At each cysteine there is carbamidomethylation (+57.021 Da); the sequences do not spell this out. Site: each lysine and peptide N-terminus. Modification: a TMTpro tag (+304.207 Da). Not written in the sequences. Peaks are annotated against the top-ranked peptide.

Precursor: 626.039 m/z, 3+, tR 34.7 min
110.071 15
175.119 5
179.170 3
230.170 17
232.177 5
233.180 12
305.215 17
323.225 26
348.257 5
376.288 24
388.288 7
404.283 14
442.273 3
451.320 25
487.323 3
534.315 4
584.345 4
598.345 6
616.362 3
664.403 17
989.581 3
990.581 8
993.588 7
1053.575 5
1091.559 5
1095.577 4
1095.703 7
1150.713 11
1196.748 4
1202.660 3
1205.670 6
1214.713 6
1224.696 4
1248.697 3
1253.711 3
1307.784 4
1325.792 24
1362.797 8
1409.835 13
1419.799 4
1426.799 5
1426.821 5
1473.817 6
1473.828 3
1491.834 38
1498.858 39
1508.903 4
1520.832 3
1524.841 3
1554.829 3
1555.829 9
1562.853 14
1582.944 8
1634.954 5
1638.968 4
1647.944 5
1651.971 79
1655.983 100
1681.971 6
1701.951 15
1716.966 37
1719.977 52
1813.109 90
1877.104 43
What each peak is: 305.22 [cleaved tag]; 376.29 [a1]; 404.28 [b1]; 451.32 [y1]; 487.32 [b2-CH4SO]; 616.36 [b3-CH4SO]; 1095.70 [y4]; 1196.75 [y5]; 1307.78 [y6-H2O]; 1325.79 [y6]
Best match: VM[+15.9949]ETKPDK
Probability: 0.90
PTMs: oxidation on M2 | Calculated monoisotopic mass: 1875.0957 Da | Matched intensity: 14% | Cleavages seen: 5 of 7 | Source protein: Ubiquitin recognition factor in ER-associated degradation protein 1 (Ufd1, Q9ES53) | Position in protein: 171-178 | Organism: Rattus norvegicus

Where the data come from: The sample material stems from Rattus norvegicus. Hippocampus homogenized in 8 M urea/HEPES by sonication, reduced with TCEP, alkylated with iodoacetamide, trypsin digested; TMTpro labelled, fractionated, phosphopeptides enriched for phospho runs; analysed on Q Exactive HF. The sample: material: hippocampus; time: aged (70 weeks old at start); tmt mix: ethanol gavage and water gavage rats; fraction: 8. The digest was prepared with trypsin. MS used: Q Exactive HF.